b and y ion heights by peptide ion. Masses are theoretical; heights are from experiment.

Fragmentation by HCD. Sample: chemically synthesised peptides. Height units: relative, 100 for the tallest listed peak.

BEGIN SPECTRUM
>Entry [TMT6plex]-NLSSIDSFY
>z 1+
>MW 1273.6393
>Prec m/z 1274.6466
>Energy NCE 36
M/Z|INTENSITY|ion
344.213|94|b1
457.297|49|b2
544.329|77|b3
631.361|82|b4
744.445|11|b5
859.472|100|b6
946.504|25|b7
1093.573|8|b8
END SPECTRUM

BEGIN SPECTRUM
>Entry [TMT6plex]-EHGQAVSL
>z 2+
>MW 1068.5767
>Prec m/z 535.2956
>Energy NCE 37
M/Z|INTENSITY|ion
132.102|4|y1
219.134|11|y2
341.180|100|b4^2+
359.213|3|b1
376.698|63|b5^2+
426.232|2|b6^2+
469.748|1|b7^2+
496.272|7|b2
553.293|11|b3
681.352|11|b4
752.389|13|b5
851.457|3|b6
END SPECTRUM

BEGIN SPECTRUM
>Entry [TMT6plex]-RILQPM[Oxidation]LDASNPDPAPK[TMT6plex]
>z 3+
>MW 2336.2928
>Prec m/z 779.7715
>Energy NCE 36
M/Z|INTENSITY|ion
237.168|9|y2^2+
321.213|10|y4^2+
370.753|4|b4^2+
376.276|8|y1
378.726|1|y5^2+
386.271|3|b1
419.279|3|b5^2+
427.253|3|y6^2+
473.328|100|y2
492.797|6|b6^2+
499.355|1|b2
544.366|10|y3
549.339|2|b7^2+
606.852|21|b8^2+
612.439|4|b3
641.418|79|y4
685.887|6|b10^2+
740.498|14|b4
742.908|9|b11^2+
756.445|5|y5
791.435|2|b12^2+
848.948|6|b13^2+
853.498|13|y6
967.541|1|y7
984.586|1|b6
1054.573|1|y8
1125.610|1|y9
1212.697|3|b8
1283.734|1|b9
1370.766|2|b10
1484.809|4|b11
1696.889|1|b13
END SPECTRUM

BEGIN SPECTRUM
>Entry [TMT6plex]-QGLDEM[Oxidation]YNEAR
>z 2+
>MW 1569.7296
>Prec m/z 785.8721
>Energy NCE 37
M/Z|INTENSITY|ion
175.119|56|y1
246.156|85|y2
358.229|53|b1
375.199|7|y3
415.250|24|b2
489.242|9|y4
528.334|26|b3
643.361|100|b4
652.305|15|y5
772.404|54|b5
799.340|4|y6
919.439|16|b6
928.383|8|y7
1082.503|3|b7
1196.546|4|b8
1213.515|5|y10
1325.588|4|b9
1396.625|4|b10
END SPECTRUM

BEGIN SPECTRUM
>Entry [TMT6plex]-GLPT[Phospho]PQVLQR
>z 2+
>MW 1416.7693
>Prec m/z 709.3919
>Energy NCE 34
M/Z|INTENSITY|ion
175.119|29|y1
287.192|28|b1
303.178|5|y2
400.276|86|b2
416.262|9|y3
497.328|2|b3
515.330|7|y4
643.389|3|y5
678.343|4|b4
740.441|100|y6
1002.522|2|b7
1018.508|2|y8
END SPECTRUM

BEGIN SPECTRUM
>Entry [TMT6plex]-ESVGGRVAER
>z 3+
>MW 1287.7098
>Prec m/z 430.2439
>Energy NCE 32
M/Z|INTENSITY|ion
175.119|100|y1
304.162|8|y2
359.213|18|b1
372.709|4|y7^2+
375.199|48|y3
408.232|42|b6^2+
422.243|6|y8^2+
446.245|87|b2
457.766|5|b7^2+
465.759|29|y9^2+
474.267|51|y4
493.285|14|b8^2+
545.313|35|b3
557.806|68|b9^2+
602.335|19|b4
659.356|15|b5
687.390|11|y6
930.512|6|y9
END SPECTRUM

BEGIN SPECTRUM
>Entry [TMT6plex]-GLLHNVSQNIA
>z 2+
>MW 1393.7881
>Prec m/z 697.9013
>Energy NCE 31
M/Z|INTENSITY|ion
203.139|1|y2
317.182|1|y3
382.734|44|b5^2+
400.276|4|b2
432.269|32|b6^2+
445.241|1|y4
475.785|17|b7^2+
513.360|14|b3
539.814|23|b8^2+
596.835|100|b9^2+
650.419|19|b4
653.377|31|b10^2+
764.462|21|b5
863.530|24|b6
882.443|1|y8
950.562|11|b7
1078.621|5|b8
1192.664|3|b9
END SPECTRUM

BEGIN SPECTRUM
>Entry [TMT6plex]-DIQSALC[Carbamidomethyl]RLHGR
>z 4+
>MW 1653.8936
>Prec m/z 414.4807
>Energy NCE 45
M/Z|INTENSITY|ion
175.119|19|y1
185.103|2|y3^2+
232.140|12|y2
319.696|2|y5^2+
345.197|100|b1
369.199|12|y3
399.711|6|y6^2+
456.253|5|y7^2+
458.281|20|b2
482.283|11|y4
491.772|2|y8^2+
535.288|3|y9^2+
586.340|6|b3
673.372|2|b4
END SPECTRUM

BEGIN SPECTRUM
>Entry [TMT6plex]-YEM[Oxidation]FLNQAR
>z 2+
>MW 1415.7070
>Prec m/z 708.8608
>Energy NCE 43
M/Z|INTENSITY|ion
175.119|100|y1
246.156|17|y2
301.174|2|y5^2+
374.215|10|y3
393.234|53|b1
488.258|10|y4
522.276|59|b2
601.342|9|y5
669.312|12|b3
748.410|14|y6
816.380|6|b4
END SPECTRUM

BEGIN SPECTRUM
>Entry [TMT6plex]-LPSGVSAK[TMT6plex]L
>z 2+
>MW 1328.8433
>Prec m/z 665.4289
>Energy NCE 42
M/Z|INTENSITY|ion
343.254|100|b1
440.307|3|b2
489.360|19|y2
527.339|3|b3
560.397|12|y3
584.361|6|b4
599.882|2|b8^2+
647.429|21|y4
683.429|4|b5
746.497|3|y5
770.461|4|b6
803.519|8|y6
841.498|2|b7
890.551|9|y7
987.604|47|y8
END SPECTRUM

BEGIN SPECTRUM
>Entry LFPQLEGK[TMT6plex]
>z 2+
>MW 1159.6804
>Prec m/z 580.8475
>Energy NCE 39
M/Z|INTENSITY|ion
261.160|5|b2
376.276|15|y1
402.245|3|y5^2+
433.297|69|y2
450.771|49|y6^2+
486.271|1|b4
524.305|2|y7^2+
562.340|77|y3
675.424|100|y4
803.482|11|y5
900.535|15|y6
END SPECTRUM

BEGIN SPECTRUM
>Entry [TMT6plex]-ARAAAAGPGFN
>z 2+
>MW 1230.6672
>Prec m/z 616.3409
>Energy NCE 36
M/Z|INTENSITY|ion
133.061|18|y1
280.129|15|y2
301.207|3|b1
335.714|6|b5^2+
337.151|2|y3
371.232|9|b6^2+
399.743|30|b7^2+
434.203|20|y4
448.269|24|b8^2+
457.308|3|b2
476.780|100|b9^2+
491.225|8|y5
550.314|40|b10^2+
562.262|1|y6
599.383|2|b4
670.420|6|b5
741.457|10|b6
798.478|21|b7
952.553|15|b9
1099.621|1|b10
END SPECTRUM

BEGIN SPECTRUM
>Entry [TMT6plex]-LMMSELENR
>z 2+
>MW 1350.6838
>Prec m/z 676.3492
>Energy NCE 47
M/Z|INTENSITY|ion
175.119|100|y1
289.162|68|y2
343.254|91|b1
418.204|8|y3
474.295|85|b2
531.289|21|y4
605.335|45|b3
660.331|4|y5
692.367|47|b4
747.363|6|y6
821.410|45|b5
878.404|3|y7
934.494|5|b6
1009.444|7|y8
END SPECTRUM